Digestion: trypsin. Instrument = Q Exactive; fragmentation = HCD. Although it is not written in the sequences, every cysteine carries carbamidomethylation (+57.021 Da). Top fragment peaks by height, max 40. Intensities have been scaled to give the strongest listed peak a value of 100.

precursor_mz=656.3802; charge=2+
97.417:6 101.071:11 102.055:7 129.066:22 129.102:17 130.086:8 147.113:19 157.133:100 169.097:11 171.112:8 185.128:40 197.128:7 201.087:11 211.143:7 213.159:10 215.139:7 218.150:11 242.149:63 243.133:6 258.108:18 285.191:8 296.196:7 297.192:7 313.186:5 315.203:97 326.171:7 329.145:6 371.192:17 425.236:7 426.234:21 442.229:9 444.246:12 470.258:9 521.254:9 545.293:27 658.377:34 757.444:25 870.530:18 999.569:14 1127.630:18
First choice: ALGAELVLTEPAK (high, 99%)
Modified residues: none; Elemental formula: C59H102N14O19; Mass error: +1.0 ppm; Intensity explained: 92%; Bonds covered: 11 of 12; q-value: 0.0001; Observed mass: 1310.746 Da
What each peak is: 157.13 -> a2; 315.20 -> y3; 242.15 -> b3; 185.13 -> b2; 658.38 -> y6; 545.29 -> y5; 757.44 -> y7; 129.07 -> int. GA; 426.23 -> y4-H2O; 147.11 -> y1; 870.53 -> y8; 258.11 -> int. GAE; 1127.63 -> y11; 129.10 -> y1-H2O; 371.19 -> int. LGAE; 999.57 -> y9; 444.25 -> y4; 169.10 -> int. PA; 218.15 -> y2; 101.07 -> int. GA-CO; 201.09 -> int. AE; 213.16 -> int. LV; 442.23 -> b5; 285.19 -> a4; 130.09 -> y1-NH3; 171.11 -> int. LG; 197.13 -> int. LT-H2O; 102.06 -> Imm-E; 297.19 -> y3-H2O; 215.14 -> int. LT; 243.13 -> int. EL; 313.19 -> b4